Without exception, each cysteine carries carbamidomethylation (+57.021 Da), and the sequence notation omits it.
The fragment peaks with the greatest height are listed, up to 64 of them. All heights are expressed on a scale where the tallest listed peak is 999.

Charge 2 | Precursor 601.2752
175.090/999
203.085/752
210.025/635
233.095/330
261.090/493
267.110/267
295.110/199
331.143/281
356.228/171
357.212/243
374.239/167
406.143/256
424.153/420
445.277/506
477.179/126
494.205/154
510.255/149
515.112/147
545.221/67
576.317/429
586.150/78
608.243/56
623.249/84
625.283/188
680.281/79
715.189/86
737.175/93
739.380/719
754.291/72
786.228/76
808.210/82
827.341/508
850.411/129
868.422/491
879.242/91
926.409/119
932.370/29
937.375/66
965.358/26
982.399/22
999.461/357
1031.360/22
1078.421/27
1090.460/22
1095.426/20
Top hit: AMMEYMAQVK, 99%
Chemical formula: C51H84N12O15S3; Precursor error: +1.4 ppm; Matched intensity: 69%; Bonds covered: 6 of 9; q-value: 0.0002; Protein: Apolipoprotein A-I (APOA1, B5XBH3); Species: Salmo salar; Precursor neutral mass: 1200.536 Da; Stretches of unproven order: A1-M2, Q8-K10
Ion assignments:
175.090/999 <a2+>
203.085/752 <b2+>
210.025/635 <unassigned>
233.095/330 <int. ME-CO>
261.090/493 <int. ME>
267.110/267 <unassigned>
295.110/199 <int. YM>
331.143/281 <int. MAQ>
356.228/171 <y3-H2O+>
357.212/243 <y3-NH3+>
374.239/167 <y3+>
406.143/256 <int. MEY-H2O>
424.153/420 <int. MEY>
445.277/506 <y4+>
477.179/126 <unassigned>
494.205/154 <int. YMAQ>
510.255/149 <unassigned>
515.112/147 <unassigned>
545.221/67 <unassigned>
576.317/429 <y5+>
586.150/78 <unassigned>
608.243/56 <unassigned>
623.249/84 <unassigned>
625.283/188 <unassigned>
680.281/79 <unassigned>
715.189/86 <unassigned>
737.175/93 <unassigned>
739.380/719 <y6+>
754.291/72 <unassigned>
786.228/76 <unassigned>
808.210/82 <unassigned>
827.341/508 <unassigned>
850.411/129 <y7-H2O+>
868.422/491 <y7+>
879.242/91 <unassigned>
926.409/119 <unassigned>
932.370/29 <unassigned>
937.375/66 <unassigned>
965.358/26 <unassigned>
982.399/22 <unassigned>
999.461/357 <y8+>
1031.360/22 <unassigned>
1078.421/27 <unassigned>
1090.460/22 <unassigned>
1095.426/20 <unassigned>

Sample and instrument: The sample derives from Salmo salar. Sample conditions: material: blood plasma. Protein digestion was performed with trypsin. Acquisition was done on Q Exactive.